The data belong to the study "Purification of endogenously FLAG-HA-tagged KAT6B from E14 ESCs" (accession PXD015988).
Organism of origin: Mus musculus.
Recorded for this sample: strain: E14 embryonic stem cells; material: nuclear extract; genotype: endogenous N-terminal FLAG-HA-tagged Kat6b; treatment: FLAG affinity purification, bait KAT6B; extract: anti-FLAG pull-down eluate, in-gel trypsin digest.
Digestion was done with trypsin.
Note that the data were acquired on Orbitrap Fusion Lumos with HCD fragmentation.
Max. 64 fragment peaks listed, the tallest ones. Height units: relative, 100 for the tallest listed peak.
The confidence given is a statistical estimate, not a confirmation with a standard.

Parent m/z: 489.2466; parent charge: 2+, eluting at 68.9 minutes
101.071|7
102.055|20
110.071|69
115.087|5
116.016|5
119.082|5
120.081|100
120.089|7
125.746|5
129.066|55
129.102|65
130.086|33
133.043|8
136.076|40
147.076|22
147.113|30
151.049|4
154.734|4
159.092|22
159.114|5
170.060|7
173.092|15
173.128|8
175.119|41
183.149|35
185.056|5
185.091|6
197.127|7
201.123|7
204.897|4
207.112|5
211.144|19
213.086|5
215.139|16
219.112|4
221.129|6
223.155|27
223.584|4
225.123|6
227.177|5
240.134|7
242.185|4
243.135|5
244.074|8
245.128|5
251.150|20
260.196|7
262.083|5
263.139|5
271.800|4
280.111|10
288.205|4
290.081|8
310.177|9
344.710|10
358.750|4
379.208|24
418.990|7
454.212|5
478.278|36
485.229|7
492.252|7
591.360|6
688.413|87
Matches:
* EC[Carbamidomethyl]PIVGFR	0.98
PTMs: carbamidomethylation on C2
Elemental formula: C43H68N12O12S
Intensity explained: 33%
Backbone bonds with an ion: 5 of 7
Precursor neutral mass: 976.479 Da
Order not fixed by the main ion series: E1-C2, G6-F7
Annotated peaks:
* 102.055 = a1
* 120.081 = Imm-F
* 133.043 = Imm-C(cam)
* 175.119 = y1
* 262.083 = a2
* 290.081 = b2
* 344.710 = y6^2+
* 379.208 = y3
* 478.278 = y4
* 591.360 = y5
* 688.413 = y6